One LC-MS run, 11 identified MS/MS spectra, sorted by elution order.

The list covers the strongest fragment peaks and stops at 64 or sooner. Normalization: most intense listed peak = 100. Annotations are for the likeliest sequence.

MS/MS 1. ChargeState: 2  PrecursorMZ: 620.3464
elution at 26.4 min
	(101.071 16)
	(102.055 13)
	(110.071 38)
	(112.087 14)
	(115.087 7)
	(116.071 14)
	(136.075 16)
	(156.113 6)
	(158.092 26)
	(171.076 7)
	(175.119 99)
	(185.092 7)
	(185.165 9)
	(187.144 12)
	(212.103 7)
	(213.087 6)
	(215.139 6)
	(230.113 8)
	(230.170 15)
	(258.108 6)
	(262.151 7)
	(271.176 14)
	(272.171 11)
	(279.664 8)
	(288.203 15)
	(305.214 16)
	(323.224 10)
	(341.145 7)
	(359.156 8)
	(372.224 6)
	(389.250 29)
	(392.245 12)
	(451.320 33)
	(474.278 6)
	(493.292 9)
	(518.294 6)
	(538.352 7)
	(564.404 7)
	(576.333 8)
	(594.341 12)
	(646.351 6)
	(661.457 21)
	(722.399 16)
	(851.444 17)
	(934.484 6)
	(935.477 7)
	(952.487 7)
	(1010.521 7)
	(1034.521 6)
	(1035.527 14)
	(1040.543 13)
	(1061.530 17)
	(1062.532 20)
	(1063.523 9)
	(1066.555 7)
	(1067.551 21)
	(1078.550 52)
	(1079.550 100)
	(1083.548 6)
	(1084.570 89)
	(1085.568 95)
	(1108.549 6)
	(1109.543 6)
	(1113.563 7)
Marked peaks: Imm-Q (101.07), Imm-E (102.06), Imm-R-NH3 (112.09), y1-NH3 (158.09), y1 (175.12), y2-NH3 (271.18), y2 (288.20), tag ion (305.21), int TQE-H2O (341.15), int TQE (359.16), y3-NH3 (372.22), y3 (389.25), b1 (392.25), b2 (493.29), y4 (518.29), b3-H2O (576.33), b3 (594.34), y5 (646.35), b4 (722.40), b5 (851.44), b6-H2O (934.48), b6 (952.49)
Putative peptide: [+304.2071]-STTQETLR
Estimated confidence: near certain, 99%
Not ruled out: -
Mass error: -0.7 ppm
Intensity explained: 32%
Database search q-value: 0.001
Protein match: DAZ-associated protein 1 (DAZAP1, Q96EP5)
Stretches of unproven order: none

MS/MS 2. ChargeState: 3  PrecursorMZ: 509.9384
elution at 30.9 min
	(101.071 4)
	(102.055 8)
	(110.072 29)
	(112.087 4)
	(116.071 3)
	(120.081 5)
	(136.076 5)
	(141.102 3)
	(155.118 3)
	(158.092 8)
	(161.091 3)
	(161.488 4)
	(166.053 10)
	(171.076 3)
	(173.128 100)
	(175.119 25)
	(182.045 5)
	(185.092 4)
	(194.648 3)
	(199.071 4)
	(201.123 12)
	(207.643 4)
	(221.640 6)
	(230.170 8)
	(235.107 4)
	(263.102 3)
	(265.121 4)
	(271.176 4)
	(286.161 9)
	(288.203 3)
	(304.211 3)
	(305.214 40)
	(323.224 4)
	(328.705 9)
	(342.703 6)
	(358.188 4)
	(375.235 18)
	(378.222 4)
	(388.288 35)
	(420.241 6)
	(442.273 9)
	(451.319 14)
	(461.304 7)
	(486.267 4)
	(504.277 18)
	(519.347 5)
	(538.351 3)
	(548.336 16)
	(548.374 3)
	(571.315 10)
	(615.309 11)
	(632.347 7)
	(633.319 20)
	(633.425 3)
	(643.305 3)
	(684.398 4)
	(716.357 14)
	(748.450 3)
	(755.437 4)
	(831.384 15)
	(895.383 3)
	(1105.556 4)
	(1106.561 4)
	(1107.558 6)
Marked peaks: Imm-E (102.06), Imm-R-NH3 (112.09), y1-NH3 (158.09), a2 (173.13), y1 (175.12), b2 (201.12), y2-NH3 (271.18), y2 (288.20), tag ion (305.21), y3 (375.24), y4-H2O (486.27), y4 (504.28), y5-H2O (615.31), y5 (633.32), b3 (633.43), y6-CH4SO (716.36), b4 (748.45), y7-CH4SO (831.38), y7 (895.38)
Putative peptide: SLK[+304.2071]DM[+15.9949]EESIR
Estimated confidence: near certain, 99%
Not ruled out: -
Mass error: -0.1 ppm
Intensity explained: 52%
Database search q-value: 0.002
Protein match: Glucosidase 2 subunit beta (PRKCSH, P14314)
Stretches of unproven order: S1-L2

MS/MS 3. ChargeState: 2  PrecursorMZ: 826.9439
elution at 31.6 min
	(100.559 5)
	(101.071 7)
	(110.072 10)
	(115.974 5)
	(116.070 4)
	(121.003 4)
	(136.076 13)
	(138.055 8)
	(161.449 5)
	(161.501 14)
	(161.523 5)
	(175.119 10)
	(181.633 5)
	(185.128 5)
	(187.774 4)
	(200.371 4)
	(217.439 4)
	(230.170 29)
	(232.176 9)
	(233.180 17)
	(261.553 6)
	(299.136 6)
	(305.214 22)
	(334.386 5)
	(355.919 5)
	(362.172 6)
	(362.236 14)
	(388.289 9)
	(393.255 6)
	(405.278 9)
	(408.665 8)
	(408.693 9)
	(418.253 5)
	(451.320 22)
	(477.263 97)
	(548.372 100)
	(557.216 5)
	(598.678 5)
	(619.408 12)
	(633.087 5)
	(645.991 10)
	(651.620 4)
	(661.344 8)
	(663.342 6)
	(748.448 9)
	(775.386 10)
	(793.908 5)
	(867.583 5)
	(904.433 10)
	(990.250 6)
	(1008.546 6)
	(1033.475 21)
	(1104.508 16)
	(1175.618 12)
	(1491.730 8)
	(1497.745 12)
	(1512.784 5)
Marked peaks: int PSN (299.14), tag ion (305.21), b1 (362.24), y1 (451.32), b2 (477.26), y2 (548.37), int PSNEE (557.22), y3 (619.41), b4 (661.34), y4 (748.45), b5 (775.39), b6 (904.43), b7 (1033.48), b8 (1104.51), y8 (1175.62)
Putative peptide: [+304.2071]-GDPSNEEAPK[+304.2071] selected as M+1
Estimated confidence: near certain, 99%
Not ruled out: -
Intensity explained: 54%
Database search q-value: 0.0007
Protein match: Death-inducer obliterator 1 (DIDO1, Q9BTC0)
Stretches of unproven order: P3-S4

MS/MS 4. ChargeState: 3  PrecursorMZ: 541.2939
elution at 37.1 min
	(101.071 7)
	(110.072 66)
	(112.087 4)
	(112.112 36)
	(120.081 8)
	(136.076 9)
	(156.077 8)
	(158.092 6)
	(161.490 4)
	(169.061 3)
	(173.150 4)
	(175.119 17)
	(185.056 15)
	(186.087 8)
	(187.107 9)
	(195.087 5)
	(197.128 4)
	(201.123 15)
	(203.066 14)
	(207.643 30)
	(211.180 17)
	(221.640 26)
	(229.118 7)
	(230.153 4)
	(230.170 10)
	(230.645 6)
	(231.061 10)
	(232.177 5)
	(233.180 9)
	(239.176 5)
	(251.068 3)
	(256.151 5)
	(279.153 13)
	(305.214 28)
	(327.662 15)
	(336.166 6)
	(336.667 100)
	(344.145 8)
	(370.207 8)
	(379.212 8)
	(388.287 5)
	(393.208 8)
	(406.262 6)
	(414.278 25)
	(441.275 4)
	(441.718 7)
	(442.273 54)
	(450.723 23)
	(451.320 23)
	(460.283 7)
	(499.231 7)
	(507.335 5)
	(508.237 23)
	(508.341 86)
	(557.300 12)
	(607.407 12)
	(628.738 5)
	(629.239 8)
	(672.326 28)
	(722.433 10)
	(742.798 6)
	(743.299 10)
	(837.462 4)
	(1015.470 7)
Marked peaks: Imm-H (110.07), int DL-CO (201.12), int N[+0.9840]D-CO (203.07), b1²⁺ (221.64), int DL (229.12), int N[+0.9840]D (231.06), b2²⁺ (279.15), tag ion (305.21), b3-H2O²⁺ (327.66), b3²⁺ (336.67), int N[+0.9840]DL (344.15), b4²⁺ (393.21), a1 (414.28), b5-H2O²⁺ (441.72), b1 (442.27), b5²⁺ (450.72), y1 (451.32), b6-H2O²⁺ (499.23), b6²⁺ (508.24), y2 (508.34), b2 (557.30), y3 (607.41), b3 (672.33), y4 (722.43), y5 (837.46), b6 (1015.47)
Putative peptide: [+304.2071]-HN[+0.9840]DLDDVGK[+304.2071]
Estimated confidence: near certain, 99%
Not ruled out: -
Mass error: -0.4 ppm
Intensity explained: 66%
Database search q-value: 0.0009
Protein match: Alanine--tRNA ligase, cytoplasmic (AARS1, P49588)
Stretches of unproven order: none

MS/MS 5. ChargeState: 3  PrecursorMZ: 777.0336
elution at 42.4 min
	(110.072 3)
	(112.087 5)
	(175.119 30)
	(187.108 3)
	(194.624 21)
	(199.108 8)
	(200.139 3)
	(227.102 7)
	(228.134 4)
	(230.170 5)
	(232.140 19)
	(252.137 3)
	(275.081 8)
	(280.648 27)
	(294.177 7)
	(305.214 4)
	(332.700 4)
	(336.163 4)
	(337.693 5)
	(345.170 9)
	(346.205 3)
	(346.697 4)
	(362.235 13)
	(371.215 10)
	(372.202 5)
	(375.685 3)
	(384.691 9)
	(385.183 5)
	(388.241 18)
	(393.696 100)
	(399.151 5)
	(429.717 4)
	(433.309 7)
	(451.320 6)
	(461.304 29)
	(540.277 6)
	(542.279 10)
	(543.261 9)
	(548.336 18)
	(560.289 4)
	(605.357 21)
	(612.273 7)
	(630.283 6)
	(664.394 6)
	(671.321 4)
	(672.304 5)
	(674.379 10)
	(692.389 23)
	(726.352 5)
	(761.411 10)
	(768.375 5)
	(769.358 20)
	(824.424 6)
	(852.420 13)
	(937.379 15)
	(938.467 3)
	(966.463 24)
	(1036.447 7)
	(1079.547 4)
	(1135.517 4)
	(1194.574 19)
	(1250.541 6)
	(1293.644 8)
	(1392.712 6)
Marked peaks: Imm-R-NH3 (112.09), y1 (175.12), int VS (187.11), y3²⁺ (194.62), int PE-CO (199.11), int NI-CO (200.14), int PE (227.10), int NI (228.13), y4²⁺ (252.14), int C[+57.0215]N (275.08), y5²⁺ (280.65), tag ion (305.21), y6-H2O²⁺ (336.16), y6²⁺ (345.17), b1 (362.24), y3-NH3 (371.22), y7-H2O²⁺ (384.69), y7-NH3²⁺ (385.18), y3 (388.24), y7²⁺ (393.70), int PEGD (399.15), a2 (433.31), b2 (461.30), y5-H2O (542.28), y5-NH3 (543.26), b3 (548.34), y5 (560.29), b4 (605.36), int PEGDGR (612.27), a5 (664.39), y6-H2O (671.32), y6-NH3 (672.30), b5-H2O (674.38), b5 (692.39), y7-H2O (768.38), y7-NH3 (769.36), a6 (824.42), b6 (852.42), y8 (937.38), a7 (938.47), b7 (966.46), y9 (1036.45), b8 (1079.55), y10 (1135.52), b9 (1194.57), y11 (1250.54), b10 (1293.64), b11 (1392.71)
Putative peptide: [+304.2071]-GVSGSC[+57.0215]NIDVVC[+47.9847]PEGDGRR
Estimated confidence: very likely, 90%
Not ruled out: -
Mass error: +1.3 ppm
Intensity explained: 86%
Protein match: Protease 1 (P15636)
Stretches of unproven order: G17-R18

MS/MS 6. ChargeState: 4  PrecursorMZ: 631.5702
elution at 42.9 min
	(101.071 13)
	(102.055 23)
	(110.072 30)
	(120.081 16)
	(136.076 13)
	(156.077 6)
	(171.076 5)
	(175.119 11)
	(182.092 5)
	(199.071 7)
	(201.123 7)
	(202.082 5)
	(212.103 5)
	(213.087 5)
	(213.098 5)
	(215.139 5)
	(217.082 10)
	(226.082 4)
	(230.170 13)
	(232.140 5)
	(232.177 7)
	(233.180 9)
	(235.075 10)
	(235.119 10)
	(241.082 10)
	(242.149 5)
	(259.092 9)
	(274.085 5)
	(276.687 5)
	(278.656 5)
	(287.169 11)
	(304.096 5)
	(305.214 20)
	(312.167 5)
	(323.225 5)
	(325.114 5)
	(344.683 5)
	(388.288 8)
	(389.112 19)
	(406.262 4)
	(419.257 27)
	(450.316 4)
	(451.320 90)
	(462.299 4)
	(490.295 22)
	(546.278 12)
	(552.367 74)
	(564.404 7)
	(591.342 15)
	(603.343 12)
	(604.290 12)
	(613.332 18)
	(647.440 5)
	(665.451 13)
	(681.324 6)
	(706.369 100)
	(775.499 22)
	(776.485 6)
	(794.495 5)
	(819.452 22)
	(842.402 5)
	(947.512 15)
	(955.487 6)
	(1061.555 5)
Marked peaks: Imm-Q (101.07), Imm-E (102.06), int TD-H2O (199.07), int NS (202.08), int LT (215.14), int TD (217.08), int SM[+15.9949] (235.08), int EE-H2O (241.08), int LQ (242.15), int EE (259.09), y2²⁺ (276.69), tag ion (305.21), b1 (419.26), y1 (451.32), a2 (462.30), b2 (490.30), y2 (552.37), b3 (591.34), y3-H2O (647.44), y3 (665.45), b4 (706.37), y4-H2O (776.49), y4 (794.50), b5 (819.45), b6 (947.51), b7 (1061.56)
Putative peptide: [+304.2071]-NATDLQNSSM[+15.9949]SEEELTK[+304.2071] selected as M+2
Estimated confidence: near certain, 99%
Not ruled out: -
Intensity explained: 61%
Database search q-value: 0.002
Protein match: Peroxisomal biogenesis factor 19 (PEX19, P40855)
Stretches of unproven order: S8-E13

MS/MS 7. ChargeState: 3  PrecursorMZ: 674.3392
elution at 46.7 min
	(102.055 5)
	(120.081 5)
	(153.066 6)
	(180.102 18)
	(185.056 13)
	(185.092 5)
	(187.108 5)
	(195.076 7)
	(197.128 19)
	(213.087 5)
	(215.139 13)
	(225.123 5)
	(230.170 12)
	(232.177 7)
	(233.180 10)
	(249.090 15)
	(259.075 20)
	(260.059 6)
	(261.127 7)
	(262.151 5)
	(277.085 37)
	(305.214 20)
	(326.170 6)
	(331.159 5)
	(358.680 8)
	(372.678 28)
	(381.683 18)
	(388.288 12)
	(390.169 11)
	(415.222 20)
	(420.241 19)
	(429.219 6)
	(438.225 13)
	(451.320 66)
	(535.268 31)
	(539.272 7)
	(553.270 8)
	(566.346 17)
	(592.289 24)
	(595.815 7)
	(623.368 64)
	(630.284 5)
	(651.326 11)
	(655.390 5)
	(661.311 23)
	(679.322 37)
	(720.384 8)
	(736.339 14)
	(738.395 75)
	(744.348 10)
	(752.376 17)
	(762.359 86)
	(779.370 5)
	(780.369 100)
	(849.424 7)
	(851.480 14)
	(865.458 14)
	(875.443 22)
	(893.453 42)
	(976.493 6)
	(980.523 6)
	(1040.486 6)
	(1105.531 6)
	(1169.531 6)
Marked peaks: Imm-E (102.06), int TL-H2O (197.13), int TL (215.14), int M[+15.9949]E-CO (249.09), int M[+15.9949]E-H2O (259.08), int LM[+15.9949] (261.13), int M[+15.9949]E (277.09), tag ion (305.21), int LM[+15.9949]E (390.17), b1 (420.24), y1 (451.32), b2 (535.27), y2 (566.35), b3 (592.29), y3 (623.37), a4 (651.33), b4-H2O (661.31), b4 (679.32), y4-H2O (720.38), y4 (738.40), a5 (752.38), b5-H2O (762.36), b5 (780.37), y5 (851.48), a6 (865.46), b6-H2O (875.44), b6 (893.45), b7-CH4SO (976.49), y6 (980.52), b7 (1040.49), b8-CH4SO (1105.53), b8 (1169.53)
Putative peptide: [+304.2071]-DDGSTLM[+15.9949]EIDGDK[+304.2071] selected as M+1
Estimated confidence: near certain, 99%
Not ruled out: -
Intensity explained: 74%
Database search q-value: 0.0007
Protein match: Actin-like protein 6A (ACTL6A, O96019)
Stretches of unproven order: none

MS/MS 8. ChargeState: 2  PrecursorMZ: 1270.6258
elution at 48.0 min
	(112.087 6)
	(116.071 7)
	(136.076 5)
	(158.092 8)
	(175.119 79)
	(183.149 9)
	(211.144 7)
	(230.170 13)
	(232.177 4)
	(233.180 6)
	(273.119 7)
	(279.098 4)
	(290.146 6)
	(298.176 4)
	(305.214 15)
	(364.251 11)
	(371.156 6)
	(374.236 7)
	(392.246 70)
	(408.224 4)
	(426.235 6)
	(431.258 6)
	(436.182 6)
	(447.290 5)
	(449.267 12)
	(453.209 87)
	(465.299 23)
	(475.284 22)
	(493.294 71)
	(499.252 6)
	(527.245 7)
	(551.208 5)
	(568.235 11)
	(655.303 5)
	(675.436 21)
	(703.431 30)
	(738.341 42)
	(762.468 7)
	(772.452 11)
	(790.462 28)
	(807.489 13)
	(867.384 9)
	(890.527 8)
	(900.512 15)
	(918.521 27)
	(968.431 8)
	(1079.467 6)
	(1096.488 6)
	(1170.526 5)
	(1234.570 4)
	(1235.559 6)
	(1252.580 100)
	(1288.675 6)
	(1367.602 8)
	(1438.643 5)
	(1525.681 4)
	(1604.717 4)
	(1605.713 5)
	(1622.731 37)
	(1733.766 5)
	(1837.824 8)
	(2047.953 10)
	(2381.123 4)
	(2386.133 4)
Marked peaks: Imm-R-NH3 (112.09), Imm-Y (136.08), y1-NH3 (158.09), y1 (175.12), int PL-CO (183.15), int PL (211.14), y2-NH3 (273.12), int DY (279.10), y2 (290.15), int PLS (298.18), tag ion (305.21), a1 (364.25), int PSAN[+0.9840] (371.16), b1 (392.25), int PLSQ (426.24), y3-NH3 (436.18), y3 (453.21), a2 (465.30), b2-H2O (475.28), b2 (493.29), int PSAN[+0.9840]GV (527.25), y4-NH3 (551.21), y4 (568.24), a4 (675.44), b4 (703.43), y6 (738.34), a5 (762.47), b5-H2O (772.45), b5 (790.46), y7 (867.38), a6 (890.53), b6-H2O (900.51), b6 (918.52), y8 (968.43), y9-NH3 (1079.47), y9 (1096.49), y11-H2O (1234.57), y11-NH3 (1235.56), y11 (1252.58), b10 (1288.68), y12 (1367.60), y13 (1438.64), y14 (1525.68), y15-H2O (1604.72), y15-NH3 (1605.71), y15 (1622.73), y16-NH3 (1733.77), y17 (1837.82), y19 (2047.95)
Putative peptide: [+304.2071]-STPLSQPSAN[+0.9840]GVQTEGLDYDR
Estimated confidence: near certain, 99%
Not ruled out: -
Mass error: +0.3 ppm
Intensity explained: 90%
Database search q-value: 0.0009
Protein match: Protein enabled homolog (ENAH, Q8N8S7)
Stretches of unproven order: P3-L4, G11-V12, G16-L17

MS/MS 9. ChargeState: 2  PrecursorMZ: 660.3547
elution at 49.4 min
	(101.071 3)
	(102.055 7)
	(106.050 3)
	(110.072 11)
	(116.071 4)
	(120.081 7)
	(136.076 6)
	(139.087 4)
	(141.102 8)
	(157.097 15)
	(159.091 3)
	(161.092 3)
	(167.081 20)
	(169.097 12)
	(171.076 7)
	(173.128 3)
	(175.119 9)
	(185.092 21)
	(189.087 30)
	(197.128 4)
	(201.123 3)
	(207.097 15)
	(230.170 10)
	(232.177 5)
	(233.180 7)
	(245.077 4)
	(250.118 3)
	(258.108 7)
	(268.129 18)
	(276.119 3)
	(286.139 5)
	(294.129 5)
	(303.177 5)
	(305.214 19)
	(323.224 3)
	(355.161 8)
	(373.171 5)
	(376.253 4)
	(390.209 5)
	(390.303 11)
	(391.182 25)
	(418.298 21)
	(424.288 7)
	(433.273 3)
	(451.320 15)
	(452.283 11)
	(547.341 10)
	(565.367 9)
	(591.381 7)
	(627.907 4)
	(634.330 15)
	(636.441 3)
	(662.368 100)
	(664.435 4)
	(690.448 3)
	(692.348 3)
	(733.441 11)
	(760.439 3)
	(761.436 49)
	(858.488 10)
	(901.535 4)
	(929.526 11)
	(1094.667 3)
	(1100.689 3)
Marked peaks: Imm-E (102.06), y1 (106.05), int PA-CO (141.10), int PS-CO (157.10), int PS-H2O (167.08), int PA (169.10), int PS (185.09), y2-H2O (189.09), int VP (197.13), y2 (207.10), int ED (245.08), int PST-H2O (268.13), y3-H2O (276.12), int PST (286.14), y3 (294.13), tag ion (305.21), y4-H2O (373.17), a1 (390.30), y4 (391.18), b1 (418.30), b2 (547.34), b3 (662.37), a4 (733.44), b4 (761.44), b5 (858.49), a6 (901.54), b6 (929.53)
Putative peptide: [+304.2071]-IEDVPAPSTS
Estimated confidence: near certain, 99%
Not ruled out: -
Mass error: +0.6 ppm
Intensity explained: 68%
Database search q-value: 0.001
Protein match: Nuclear autoantigenic sperm protein (NASP, P49321)
Stretches of unproven order: none

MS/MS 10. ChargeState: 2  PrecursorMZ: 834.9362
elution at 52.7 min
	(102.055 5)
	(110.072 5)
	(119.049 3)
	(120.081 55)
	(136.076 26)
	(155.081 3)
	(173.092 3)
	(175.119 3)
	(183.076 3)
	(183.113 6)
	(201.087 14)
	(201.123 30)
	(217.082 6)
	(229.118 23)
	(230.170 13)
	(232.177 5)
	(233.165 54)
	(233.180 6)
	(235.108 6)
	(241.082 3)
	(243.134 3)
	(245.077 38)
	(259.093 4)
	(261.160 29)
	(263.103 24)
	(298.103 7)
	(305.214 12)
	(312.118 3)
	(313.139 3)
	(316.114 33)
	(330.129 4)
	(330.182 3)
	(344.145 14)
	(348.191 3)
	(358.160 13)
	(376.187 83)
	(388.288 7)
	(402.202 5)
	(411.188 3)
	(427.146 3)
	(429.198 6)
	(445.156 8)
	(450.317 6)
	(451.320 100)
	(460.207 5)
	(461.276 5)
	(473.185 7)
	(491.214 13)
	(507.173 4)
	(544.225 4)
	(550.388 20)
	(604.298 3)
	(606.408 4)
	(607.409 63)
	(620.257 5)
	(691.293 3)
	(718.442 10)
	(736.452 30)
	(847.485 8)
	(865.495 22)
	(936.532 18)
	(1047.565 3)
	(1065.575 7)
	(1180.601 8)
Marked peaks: Imm-E (102.06), Imm-F (120.08), int EA-CO (173.09), int EA-H2O (183.08), int EA (201.09), int DI-CO (201.12), int DE-CO (217.08), int DI (229.12), a2 (233.17), int FD-CO (235.11), int EE-H2O (241.08), int DE (245.08), int EE (259.09), b2 (261.16), int FD (263.10), int DEA-H2O (298.10), tag ion (305.21), int EAE-H2O (312.12), int DEA (316.11), int EAE (330.13), int DID (344.15), a3 (348.19), int IDE (358.16), b3 (376.19), int IDEA (429.20), int DEAE (445.16), y1 (451.32), int DIDE (473.19), int FDID (491.21), y2 (550.39), b5 (604.30), y3 (607.41), y4-H2O (718.44), y4 (736.45), y5-H2O (847.49), y5 (865.50), y6 (936.53), y7-H2O (1047.57), y7 (1065.58), y8 (1180.60)
Putative peptide: IFDIDEAEEGVK[+304.2071]
Estimated confidence: near certain, 99%
Not ruled out: -
Mass error: -0.0 ppm
Intensity explained: 86%
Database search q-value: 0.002
Protein match: Eukaryotic translation initiation factor 2 subunit 2 (EIF2S2, P20042)
Stretches of unproven order: I1-F2

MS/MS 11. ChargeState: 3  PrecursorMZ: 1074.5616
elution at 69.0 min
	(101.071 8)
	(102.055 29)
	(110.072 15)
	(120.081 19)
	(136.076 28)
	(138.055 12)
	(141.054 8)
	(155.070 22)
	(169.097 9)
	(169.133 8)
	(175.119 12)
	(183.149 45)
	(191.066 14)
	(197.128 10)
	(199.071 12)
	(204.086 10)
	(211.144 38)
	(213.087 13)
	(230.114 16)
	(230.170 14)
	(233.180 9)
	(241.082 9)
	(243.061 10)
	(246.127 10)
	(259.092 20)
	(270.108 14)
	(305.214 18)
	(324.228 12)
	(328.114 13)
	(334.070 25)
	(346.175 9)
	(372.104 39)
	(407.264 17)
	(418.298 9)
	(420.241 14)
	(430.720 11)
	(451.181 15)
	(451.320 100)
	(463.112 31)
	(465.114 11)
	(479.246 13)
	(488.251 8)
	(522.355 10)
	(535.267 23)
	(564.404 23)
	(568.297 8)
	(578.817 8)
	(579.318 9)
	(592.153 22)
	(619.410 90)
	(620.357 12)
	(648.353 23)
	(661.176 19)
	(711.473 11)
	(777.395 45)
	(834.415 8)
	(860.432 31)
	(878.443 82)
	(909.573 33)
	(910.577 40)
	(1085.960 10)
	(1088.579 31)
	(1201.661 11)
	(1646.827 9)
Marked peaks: Imm-E (102.06), tag ion (305.21), int PLL (324.23), b1 (420.24), y1 (451.32), y2 (522.36), b2 (535.27), int PILED (568.30), y3 (619.41), a3 (620.36), b3 (648.35), b4 (777.40), b5-H2O (860.43), b5 (878.44), b7 (1088.58), b8 (1201.66), y12 (1646.83)
Putative peptide: [+304.2071]-DDIETPLLTEAAPILEDGNC[+57.0215]EPAK[+304.2071] selected as M+2
Estimated confidence: very likely, 90%
Not ruled out: -
Intensity explained: 42%
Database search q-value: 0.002
Protein match: Protein FAM114A2 (FAM114A2, Q9NRY5)
Stretches of unproven order: P6-L7, T9-A12, P13-E21

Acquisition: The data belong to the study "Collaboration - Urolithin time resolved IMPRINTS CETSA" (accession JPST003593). The specimen is from Homo sapiens. Experimental condition: strain: HEK293; material: cells; fraction: 2. The peptides come from proteins digested with trypsin. MS instrument: Q Exactive | fragmentation: HCD.